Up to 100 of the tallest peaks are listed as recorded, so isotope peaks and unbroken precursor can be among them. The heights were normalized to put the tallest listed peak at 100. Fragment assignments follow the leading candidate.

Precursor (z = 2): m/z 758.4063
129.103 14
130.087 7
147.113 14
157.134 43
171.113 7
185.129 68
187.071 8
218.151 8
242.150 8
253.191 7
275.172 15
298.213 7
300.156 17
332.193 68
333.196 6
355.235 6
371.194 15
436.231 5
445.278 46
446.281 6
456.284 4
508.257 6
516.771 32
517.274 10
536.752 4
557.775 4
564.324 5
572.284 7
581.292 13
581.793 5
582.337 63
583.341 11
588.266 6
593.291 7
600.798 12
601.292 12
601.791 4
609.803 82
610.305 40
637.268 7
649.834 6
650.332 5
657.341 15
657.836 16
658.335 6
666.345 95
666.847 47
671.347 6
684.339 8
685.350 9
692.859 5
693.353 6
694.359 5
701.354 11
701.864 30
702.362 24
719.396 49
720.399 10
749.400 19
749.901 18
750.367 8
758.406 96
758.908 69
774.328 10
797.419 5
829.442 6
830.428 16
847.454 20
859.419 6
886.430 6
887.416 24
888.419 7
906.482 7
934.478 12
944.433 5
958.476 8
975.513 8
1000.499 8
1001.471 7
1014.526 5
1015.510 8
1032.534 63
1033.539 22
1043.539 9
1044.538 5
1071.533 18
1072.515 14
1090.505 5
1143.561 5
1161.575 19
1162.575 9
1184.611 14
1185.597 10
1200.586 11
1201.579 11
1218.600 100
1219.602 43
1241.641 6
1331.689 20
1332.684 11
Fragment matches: 147.11 is y1 +K | 218.15 is y2 +A | 275.17 is y3 +G | 332.19 is y4 +G | 445.28 is y5 +L | 582.34 is y6 +H | 719.40 is y7 +H | 847.45 is y8 +Q | 975.51 is y9 +Q | 1032.53 is y10 +G | 516.77 is y10(2+) | 1161.58 is y11 +E | 581.29 is y11(2+) | 1218.60 is y12 +G | 609.80 is y12(2+) | 1331.69 is y13 +I | 666.35 is y13(2+) | 701.86 is y14(2+) +A | 185.13 is b2 +LA | 298.21 is b3 +I | 355.24 is b4 +G | 797.42 is b8 | 934.48 is b9 +H | 1071.53 is b10 +H | 1184.61 is b11 +L | 1241.64 is b12 +G | 649.83 is b13(2+) +G | 685.35 is b14(2+) +A | 129.10 is y1-H2O | 130.09 is y1-NH3 | 830.43 is y8-NH3 | 1015.51 is y10-NH3 | 508.26 is y10-NH3(2+) | 1143.56 is y11-H2O | 572.28 is y11-H2O(2+) | 1200.59 is y12-H2O | 600.80 is y12-H2O(2+) | 601.29 is y12-NH3(2+) | 657.34 is y13-H2O(2+) | 657.84 is y13-NH3(2+) | 692.86 is y14-H2O(2+) | 693.35 is y14-NH3(2+) | 157.13 is a2 | 906.48 is a9 | 1043.54 is a10 | 749.40 is parent-H2O(2+) | 758.41 is parent(2+) | 171.11 is internal IG | 187.07 is internal GE | 242.15 is internal AIG | 300.16 is internal IGE | 371.19 is internal AIGE | 333.20 is y4+i | 446.28 is y5+i | 517.27 is y10(2+)+i | 581.79 is y11(2+)+i | 583.34 is y6+i | 601.79 is y12-NH3(2+)+i | 610.31 is y12(2+)+i | 650.33 is b13(2+)+i | 658.34 is y13-NH3(2+)+i | 666.85 is y13(2+)+i | 702.36 is y14(2+)+i | 720.40 is y7+i | 749.90 is parent-H2O(2+)+i | 758.91 is parent(2+)+i | 1033.54 is y10+i | 1044.54 is a10+i | 1162.58 is y11+i | 1201.58 is y12-H2O+i | 1219.60 is y12+i | 1332.68 is y13+i
Match: LAIGEGQQHHLGGAK
Match confidence: 99%
Alternatives: n/a
Mods: none
Formula: C65H106N22O20
Theoretical neutral mass: 1514.7954 Da
Cleavages seen: 14 of 14
Neutral mass: 1514.798 Da
Order not fixed by the main ion series: none

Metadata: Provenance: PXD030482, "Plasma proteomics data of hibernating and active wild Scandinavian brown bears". Taxon: Ursus arctos arctos. EDTA plasma denatured with deoxycholate, reduced, alkylated, 50K MWCO filtration, permeate trypsin digested, StageTip desalted; nanoLC (C18, 60 min gradient) Q Exactive HF, data-dependent top-20 HCD, positive mode. Experimental condition: material: blood plasma (EDTA); extract: 50K MWCO filter permeate. The protease used was trypsin. Peptides were fragmented with HCD and the spectra were recorded on Q Exactive HF.